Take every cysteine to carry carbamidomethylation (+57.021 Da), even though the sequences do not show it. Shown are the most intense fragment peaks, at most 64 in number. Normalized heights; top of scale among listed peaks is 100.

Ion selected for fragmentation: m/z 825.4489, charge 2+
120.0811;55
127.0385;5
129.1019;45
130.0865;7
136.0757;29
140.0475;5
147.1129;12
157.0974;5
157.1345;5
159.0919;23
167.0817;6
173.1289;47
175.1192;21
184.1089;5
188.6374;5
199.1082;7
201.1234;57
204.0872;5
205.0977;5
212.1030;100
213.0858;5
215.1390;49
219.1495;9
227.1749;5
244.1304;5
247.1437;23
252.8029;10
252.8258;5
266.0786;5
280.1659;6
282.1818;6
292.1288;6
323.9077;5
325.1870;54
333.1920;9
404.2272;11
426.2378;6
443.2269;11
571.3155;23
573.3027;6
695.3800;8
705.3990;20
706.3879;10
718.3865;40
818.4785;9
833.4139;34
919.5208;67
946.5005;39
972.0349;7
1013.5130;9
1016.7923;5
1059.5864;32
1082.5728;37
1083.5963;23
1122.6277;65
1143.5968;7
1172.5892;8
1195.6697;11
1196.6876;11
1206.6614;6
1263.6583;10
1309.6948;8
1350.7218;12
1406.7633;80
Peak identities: 175.1192 is y(1) +R, 571.3155 is y(5), 718.3865 is y(6) +F, 833.4139 is y(7) +D, 946.5005 is y(8) +L, 1059.5864 is y(9) +L, 1206.6614 is y(10) +F, 1263.6583 is y(11) +G, 1350.7218 is y(12) +S, 201.1234 is b(2) +SI, 282.1818 is b(3)-H2O, 426.2378 is b(5)-H2O, 573.3027 is b(6)-H2O, 173.1289 is a(2), 244.1304 is int(VSG), 292.1288 is int(SGF), 120.0811 is imm(F)
Assignment: SIVSGFLLDFPAEVR, 99%
Modifications: none
Molecular formula: C77H120N18O22
Intensity explained: 32%
Bonds covered: 10 of 14
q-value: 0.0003
Observed mass: 1648.883 Da
Residues whose order the peaks leave open: S1-I2, P11-V14

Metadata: The specimen is from Nematostella vectensis. The protein sample was treated with trypsin for digestion. MS instrument: Q Exactive. Processing: isotope clusters collapsed and converted to charge 1; other peaks left as measured.